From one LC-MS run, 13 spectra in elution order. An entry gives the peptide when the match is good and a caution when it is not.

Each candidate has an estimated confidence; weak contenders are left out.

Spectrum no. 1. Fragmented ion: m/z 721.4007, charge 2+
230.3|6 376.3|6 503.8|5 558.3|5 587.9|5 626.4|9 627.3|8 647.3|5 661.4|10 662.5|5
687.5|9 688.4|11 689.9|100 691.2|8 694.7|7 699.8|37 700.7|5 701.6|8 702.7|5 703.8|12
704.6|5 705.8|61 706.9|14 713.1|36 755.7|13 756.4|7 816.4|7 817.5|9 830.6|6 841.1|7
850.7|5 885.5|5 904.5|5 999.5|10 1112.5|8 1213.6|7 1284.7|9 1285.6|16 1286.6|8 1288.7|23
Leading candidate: (+229.16)-TLNEESYK(+229.16)
How sure: 60%
Neutral mass: 1440.787 Da
Peak identities: 376.3 y(1), 558.3 b(3), 626.4 y(3), 687.5 b(4), 755.7 y(4), 816.4 b(5), 885.5 b(6)-H2O

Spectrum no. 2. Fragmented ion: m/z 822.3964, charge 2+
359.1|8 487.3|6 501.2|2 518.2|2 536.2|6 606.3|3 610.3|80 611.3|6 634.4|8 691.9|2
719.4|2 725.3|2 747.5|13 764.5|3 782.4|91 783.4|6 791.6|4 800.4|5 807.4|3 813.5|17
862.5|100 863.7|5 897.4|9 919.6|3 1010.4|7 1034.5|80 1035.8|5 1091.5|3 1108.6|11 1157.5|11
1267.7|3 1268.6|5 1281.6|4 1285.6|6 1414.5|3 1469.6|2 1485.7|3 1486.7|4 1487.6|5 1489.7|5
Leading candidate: (+229.16)-EQFLDGDGW(+3.99)TSR
How sure: 90%
Precursor error: -0.5 ppm; Neutral mass: 1642.778 Da; Order not shown by the fragments: T10-S11
Peak identities: 359.1 b(1), 487.3 b(2), 536.2 y(4)-NH3, 606.3 a(3), 610.3 y(5), 611.3 y(5) M+1, 634.4 b(3), 719.4 a(4), 725.3 y(6), 747.5 b(4), 764.5 y(7)-H2O, 782.4 y(7), 783.4 y(7) M+1, 813.5 parent-H2O^2, 862.5 b(5), 863.7 b(5) M+1, 897.4 y(8), 919.6 b(6), 1010.4 y(9), 1034.5 b(7), 1091.5 b(8), 1157.5 y(10), 1267.7 y(11)-H2O, 1268.6 y(11)-NH3, 1281.6 b(9), 1285.6 y(11), 1469.6 b(11)

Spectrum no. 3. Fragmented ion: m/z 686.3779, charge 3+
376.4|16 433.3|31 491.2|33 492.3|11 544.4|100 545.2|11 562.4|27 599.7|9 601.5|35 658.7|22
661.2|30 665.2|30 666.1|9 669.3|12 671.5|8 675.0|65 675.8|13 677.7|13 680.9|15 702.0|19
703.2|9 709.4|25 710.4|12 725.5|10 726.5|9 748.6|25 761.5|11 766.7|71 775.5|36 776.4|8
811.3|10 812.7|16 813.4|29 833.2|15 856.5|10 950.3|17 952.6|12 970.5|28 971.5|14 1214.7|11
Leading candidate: (+229.16)-RVLYPNDNFFEGK(+229.16)
How sure: 99%
Precursor error: -1.4 ppm; Neutral mass: 2056.112 Da; Order not shown by the fragments: R1-Y4, P5-D7
Peak identities: 376.4 y(1), 433.3 y(2), 544.4 b(7)^2, 562.4 y(3), 601.5 b(8)^2, 675.0 b(9)^2, 709.4 y(4), 710.4 y(4) M+1, 748.6 b(10)^2, 761.5 b(4), 856.5 y(5), 970.5 y(6), 971.5 y(6) M+1

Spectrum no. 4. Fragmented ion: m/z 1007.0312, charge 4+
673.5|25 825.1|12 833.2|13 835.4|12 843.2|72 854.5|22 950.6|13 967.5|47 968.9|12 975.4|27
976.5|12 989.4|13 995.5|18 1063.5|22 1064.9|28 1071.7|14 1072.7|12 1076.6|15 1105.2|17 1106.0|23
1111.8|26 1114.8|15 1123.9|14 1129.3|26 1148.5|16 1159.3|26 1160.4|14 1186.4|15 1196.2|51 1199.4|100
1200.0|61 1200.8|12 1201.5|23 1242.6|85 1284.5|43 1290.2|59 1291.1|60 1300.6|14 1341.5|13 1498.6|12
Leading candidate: (+229.16)-AGAPGESLEC(+57.02)PAELRPQVPQPPSPAAVPRPPSNPPAR isolated at M+1
How sure: 90%
Neutral mass: 4024.096 Da (M+1 peak); Order not shown by the fragments: A1-E6, S7-E9, P11-E13, L14-R15, P16-V18, P19-Q20, P21-R29, P30-R37
Peak identities: 835.4 y(8), 843.2 y(24)^3, 854.5 y(17)^2, 967.5 y(19)^2, 995.5 y(28)^3, 1071.7 y(10)-NH3 or y(21)-H2O^2, 1105.2 y(31)^3, 1129.3 y(22)^2, 1159.3 b(20)^2, 1201.5 b(10), 1498.6 b(13)

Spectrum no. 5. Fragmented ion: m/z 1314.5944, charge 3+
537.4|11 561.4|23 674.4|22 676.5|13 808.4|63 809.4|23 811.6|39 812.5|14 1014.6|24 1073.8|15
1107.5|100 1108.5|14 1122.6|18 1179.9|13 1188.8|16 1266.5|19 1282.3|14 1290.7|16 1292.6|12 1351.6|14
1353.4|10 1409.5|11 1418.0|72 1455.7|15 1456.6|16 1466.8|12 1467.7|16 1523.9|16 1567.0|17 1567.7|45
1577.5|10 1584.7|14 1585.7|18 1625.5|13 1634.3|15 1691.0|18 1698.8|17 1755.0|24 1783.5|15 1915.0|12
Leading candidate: (+229.16)-FTSQDSPDGQYENSEGGWMEDYDYVHLQGK(+229.16) isolated at M+1
How sure: 98%
Neutral mass: 3940.761 Da (M+1 peak); Order not shown by the fragments: F1-D5, P7-D8, G9-Q10, S14-E20, Y24-V25
Peak identities: 537.4 a(3) or y(7)^2, 561.4 y(3), 674.4 y(4), 808.4 b(5), 809.4 b(5) M+1, 811.6 y(5), 812.5 y(5) M+1, 1073.8 y(7), 1107.5 b(8), 1108.5 b(8) M+1, 1188.8 y(8), 1292.6 b(10), 1351.6 y(9), 1418.0 y(22)^2, 1455.7 b(11), 1456.6 b(11) M+1, 1466.8 y(10), 1523.9 y(24)^2, 1567.7 y(25)^2 or b(12)-NH3, 1584.7 b(12), 1634.3 b(26)^2, 1691.0 b(27)^2, 1698.8 b(13), 1755.0 b(28)^2, 1783.5 b(29)^2

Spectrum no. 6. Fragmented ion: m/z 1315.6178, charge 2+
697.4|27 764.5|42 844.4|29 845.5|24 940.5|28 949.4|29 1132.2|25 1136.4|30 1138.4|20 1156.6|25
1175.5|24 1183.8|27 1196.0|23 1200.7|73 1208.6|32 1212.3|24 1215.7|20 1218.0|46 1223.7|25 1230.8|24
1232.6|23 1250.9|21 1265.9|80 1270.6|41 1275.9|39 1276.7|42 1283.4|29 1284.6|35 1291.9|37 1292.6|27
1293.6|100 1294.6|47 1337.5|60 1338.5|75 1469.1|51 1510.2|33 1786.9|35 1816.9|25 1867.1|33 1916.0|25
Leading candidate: (+229.16)-DGVLTEAMMDAC(+57.02)VQDAVQQYR isolated at M+1
How sure: 60%
Neutral mass: 2629.221 Da (M+1 peak)
Peak identities: 697.4 b(5)-H2O, 764.5 y(6), 844.4 b(6), 1292.6 b(10), 1337.5 y(11)

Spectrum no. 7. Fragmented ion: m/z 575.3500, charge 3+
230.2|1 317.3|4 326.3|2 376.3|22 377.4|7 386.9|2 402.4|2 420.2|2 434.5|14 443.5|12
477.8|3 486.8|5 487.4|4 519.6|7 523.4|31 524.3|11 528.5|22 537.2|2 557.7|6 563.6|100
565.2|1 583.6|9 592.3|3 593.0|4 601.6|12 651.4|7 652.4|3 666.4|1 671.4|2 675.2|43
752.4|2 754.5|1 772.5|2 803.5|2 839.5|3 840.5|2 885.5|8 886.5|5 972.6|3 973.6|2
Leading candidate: (+229.16)-SLLQTLSTQFK(+229.16)
How sure: 99%
Precursor error: -0.2 ppm; Neutral mass: 1723.028 Da; Order not shown by the fragments: L2-Q4
Peak identities: 317.3 b(1), 376.3 y(1), 377.4 y(1) M+1, 386.9 b(5)^2, 420.2 y(5)^2, 434.5 b(6)-H2O^2, 443.5 b(6)^2, 477.8 b(7)-H2O^2, 486.8 b(7)^2, 523.4 y(2), 524.3 y(2) M+1, 528.5 b(8)-H2O^2, 601.6 b(9)^2, 651.4 y(3), 652.4 y(3) M+1, 671.4 b(4), 675.2 b(10)^2, 752.4 y(4), 772.5 b(5), 839.5 y(5), 840.5 y(5) M+1, 885.5 b(6), 886.5 b(6) M+1, 972.6 b(7), 973.6 b(7) M+1

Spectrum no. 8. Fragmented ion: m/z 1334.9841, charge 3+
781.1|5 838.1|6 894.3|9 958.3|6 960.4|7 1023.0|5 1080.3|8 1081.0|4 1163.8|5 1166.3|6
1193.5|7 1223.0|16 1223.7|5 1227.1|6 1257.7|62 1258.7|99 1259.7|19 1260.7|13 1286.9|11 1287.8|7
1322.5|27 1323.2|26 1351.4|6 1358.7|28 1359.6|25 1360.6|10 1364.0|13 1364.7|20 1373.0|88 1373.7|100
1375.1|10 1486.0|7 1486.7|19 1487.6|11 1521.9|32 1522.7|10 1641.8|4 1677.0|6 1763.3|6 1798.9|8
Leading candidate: (+229.16)-DDDFGK(+229.16)YN(+0.98)FLLQEDGDLAGATPEAPAAAATATTGE isolated at M+1
How sure: 65%
Alternatives: (+229.16)-DDDFGK(+229.16)YNFLLQEDGDLAGATPEAPAAAATATTGE isolated at M+2, probability 15%; (+229.16)-DDDFGK(+229.16)YNFLLQ(+0.98)EDGDLAGATPEAPAAAATATTGE isolated at M+1, probability 10%
Neutral mass: 4001.930 Da (M+1 peak)
Peak identities (top candidate): 838.1 b(10)^2, 960.4 y(11), 1023.0 b(13)^2, 1223.0 b(17)^2, 1257.7 y(14), 1258.7 b(18)^2, 1286.9 b(19)^2, 1322.5 b(20)^2, 1358.7 y(15), 1359.6 y(15) M+1, 1373.0 b(21)^2, 1486.7 y(17), 1487.6 y(17) M+1, 1521.9 b(24)^2, 1641.8 b(27)^2, 1677.0 b(28)^2

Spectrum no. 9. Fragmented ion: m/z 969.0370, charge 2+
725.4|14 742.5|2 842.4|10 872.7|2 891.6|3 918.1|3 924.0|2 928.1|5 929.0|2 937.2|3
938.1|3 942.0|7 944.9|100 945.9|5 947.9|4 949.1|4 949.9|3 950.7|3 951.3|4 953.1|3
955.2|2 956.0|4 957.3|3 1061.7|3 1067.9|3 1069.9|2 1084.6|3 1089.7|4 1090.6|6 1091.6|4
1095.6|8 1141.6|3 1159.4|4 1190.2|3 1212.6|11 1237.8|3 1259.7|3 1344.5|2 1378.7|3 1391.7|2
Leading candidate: (+229.16)-LLGPN(+0.98)ASPDGLIPWTR
How sure: 55%
Neutral mass: 1936.059 Da
Peak identities: 725.4 b(5), 842.4 y(7), 1095.6 b(9), 1141.6 y(10), 1212.6 y(11), 1378.7 b(12)

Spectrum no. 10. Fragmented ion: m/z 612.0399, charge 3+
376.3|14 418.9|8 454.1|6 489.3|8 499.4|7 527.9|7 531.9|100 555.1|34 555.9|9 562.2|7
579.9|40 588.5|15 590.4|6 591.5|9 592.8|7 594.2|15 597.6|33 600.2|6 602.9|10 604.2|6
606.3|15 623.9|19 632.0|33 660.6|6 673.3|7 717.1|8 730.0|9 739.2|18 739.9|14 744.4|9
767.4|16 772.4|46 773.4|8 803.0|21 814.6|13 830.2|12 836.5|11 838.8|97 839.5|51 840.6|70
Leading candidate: (+229.16)-ATLQEILPEVLK(+229.16) with a sodium ion in place of a proton (+21.982 Da); the site is not settled
How sure: 90%
Neutral mass: 1833.098 Da
Peak identities: 376.3 y(1), 418.9 y(5)^2, 489.3 y(2), 531.9 y(7)^2, 588.5 y(3), 606.3 parent-H2O^3, 623.9 b(9)^2, 660.6 y(9)^2, 717.1 y(10)^2, 730.0 b(11)^2, 744.4 a(5), 767.4 y(11)^2, 772.4 b(5), 773.4 b(5) M+1, 836.5 y(5)

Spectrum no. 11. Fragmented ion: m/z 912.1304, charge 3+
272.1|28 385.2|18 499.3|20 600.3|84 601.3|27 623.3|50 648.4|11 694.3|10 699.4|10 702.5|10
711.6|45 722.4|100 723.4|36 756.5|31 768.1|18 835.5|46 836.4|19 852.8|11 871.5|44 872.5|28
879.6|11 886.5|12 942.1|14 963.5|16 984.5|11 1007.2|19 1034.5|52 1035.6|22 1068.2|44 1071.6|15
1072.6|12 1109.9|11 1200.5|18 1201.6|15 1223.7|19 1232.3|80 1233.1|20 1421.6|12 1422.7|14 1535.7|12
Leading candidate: (+229.16)-C(+47.98)LEVLQASDNAIESLDGVTNLPR
How sure: 85%
Precursor error: -0.0 ppm; Neutral mass: 2733.369 Da; Order not shown by the fragments: C1-E3, S8-A11, P22-R23
Peak identities: 272.1 y(2), 385.2 y(3), 499.3 y(4), 600.3 y(5), 601.3 y(5) M+1, 623.3 b(3), 648.4 y(12)-H2O^2, 694.3 a(4), 699.4 y(6), 702.5 b(11)-H2O^2, 711.6 b(11)^2, 722.4 b(4), 723.4 b(4) M+1, 756.5 y(7), 768.1 b(12)^2, 835.5 b(5), 836.4 b(5) M+1, 871.5 y(8), 872.5 y(8) M+1, 886.5 y(17)^2, 963.5 b(6), 984.5 y(9), 1007.2 y(19)^2, 1034.5 b(7), 1035.6 b(7) M+1, 1068.2 b(18)^2, 1071.6 y(10), 1072.6 y(10) M+1, 1200.5 y(11), 1201.6 y(11) M+1, 1232.3 b(21)^2, 1421.6 b(11)

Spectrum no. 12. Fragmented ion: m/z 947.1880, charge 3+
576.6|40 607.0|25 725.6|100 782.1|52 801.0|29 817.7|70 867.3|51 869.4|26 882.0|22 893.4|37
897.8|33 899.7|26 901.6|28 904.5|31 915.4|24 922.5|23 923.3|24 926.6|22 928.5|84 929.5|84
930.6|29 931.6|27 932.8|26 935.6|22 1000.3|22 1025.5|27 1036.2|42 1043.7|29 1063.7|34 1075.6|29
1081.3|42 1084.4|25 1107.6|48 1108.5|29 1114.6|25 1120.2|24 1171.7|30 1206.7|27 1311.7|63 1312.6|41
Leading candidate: (+229.16)-ITPVQAVNVGQLLAVNAEEDAW(+3.99)LR
How sure: 35%
Neutral mass: 2838.542 Da
Peak identities: 725.6 b(12)^2, 782.1 b(13)^2, 817.7 b(14)^2, 867.3 b(15)^2, 922.5 y(7), 1107.6 y(9), 1108.5 y(9) M+1, 1206.7 y(10)

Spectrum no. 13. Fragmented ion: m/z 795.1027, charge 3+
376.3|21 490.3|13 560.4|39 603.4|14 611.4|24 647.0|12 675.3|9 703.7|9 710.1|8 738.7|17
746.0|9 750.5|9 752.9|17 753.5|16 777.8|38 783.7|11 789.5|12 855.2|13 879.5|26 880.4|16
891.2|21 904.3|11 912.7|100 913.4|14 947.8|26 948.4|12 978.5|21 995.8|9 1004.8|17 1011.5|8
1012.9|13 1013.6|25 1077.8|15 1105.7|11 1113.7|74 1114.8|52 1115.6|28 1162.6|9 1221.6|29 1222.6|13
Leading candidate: (+229.16)-EMIFEVLAPLAENDAIK(+229.16) with a sodium ion in place of a proton (+21.982 Da) (unlocalised)
How sure: 90%
Neutral mass: 2382.286 Da
Peak identities: 376.3 y(1), 490.3 b(2), 560.4 y(3), 603.4 b(3), 611.4 y(9)^2, 647.0 y(10)^2, 675.3 y(4), 703.7 y(11)^2, 750.5 b(4), 752.9 y(12)^2, 789.5 y(5), 855.2 b(13)^2, 879.5 b(5), 880.4 b(5) M+1, 891.2 y(14)^2, 912.7 b(14)^2, 947.8 y(15)^2 or b(15)^2, 978.5 b(6), 1004.8 b(16)^2, 1011.5 y(7), 1162.6 b(8), 1221.6 y(9), 1222.6 y(9) M+1

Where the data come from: Sampled organism(s): Homo sapiens. Protease for the digest: trypsin. For these measurements the instrument was Orbitrap Fusion Lumos and fragmentation was done by CID. The fragment scans are low resolution (about ±0.5 m/z).